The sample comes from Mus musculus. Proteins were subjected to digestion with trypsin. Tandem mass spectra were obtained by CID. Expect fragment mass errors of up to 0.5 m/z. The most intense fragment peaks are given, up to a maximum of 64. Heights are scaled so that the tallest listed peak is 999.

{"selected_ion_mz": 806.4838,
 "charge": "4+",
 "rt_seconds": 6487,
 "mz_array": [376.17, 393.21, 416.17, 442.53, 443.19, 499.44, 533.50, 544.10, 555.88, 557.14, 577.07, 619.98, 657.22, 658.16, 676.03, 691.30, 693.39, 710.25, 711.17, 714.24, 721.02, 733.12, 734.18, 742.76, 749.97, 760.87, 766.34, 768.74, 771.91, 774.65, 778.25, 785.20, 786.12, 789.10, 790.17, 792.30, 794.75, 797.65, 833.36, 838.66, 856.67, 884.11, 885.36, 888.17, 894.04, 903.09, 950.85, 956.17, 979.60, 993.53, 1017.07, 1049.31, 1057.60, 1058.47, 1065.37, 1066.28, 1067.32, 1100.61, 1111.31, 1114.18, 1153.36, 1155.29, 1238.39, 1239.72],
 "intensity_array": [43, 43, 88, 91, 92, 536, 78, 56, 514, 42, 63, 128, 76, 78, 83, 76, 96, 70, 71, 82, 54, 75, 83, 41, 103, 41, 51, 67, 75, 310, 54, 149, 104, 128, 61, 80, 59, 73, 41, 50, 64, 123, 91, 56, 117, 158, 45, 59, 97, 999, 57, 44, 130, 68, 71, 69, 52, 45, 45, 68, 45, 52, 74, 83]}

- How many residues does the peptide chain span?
  30 residues in total.

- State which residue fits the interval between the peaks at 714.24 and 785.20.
  A gap of 70.96 fits alanine (A), residue mass 71.04.

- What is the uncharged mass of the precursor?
  It comes to 3221.906 Da, via (m/z − 1.00728) × 4.

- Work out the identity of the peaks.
  416.17 y4+
442.53 b8++
499.44 b9++
544.10 y5+
555.88 b4+ or b10++
657.22 y6+
714.24 b6+
774.65 y15++
785.20 b7+
884.11 b8+
950.85 b17++
993.53 y19++
1057.60 y20++
1065.37 y10+
1238.39 b11+

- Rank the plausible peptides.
  [+229.1629]-AGPTSAAVLLQPLVQQPAVSPVVLIQGAIR, probability 99%

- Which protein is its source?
  Cyclic AMP-dependent transcription factor ATF-6 beta (Atf6b, O35451), residues 257 to 286.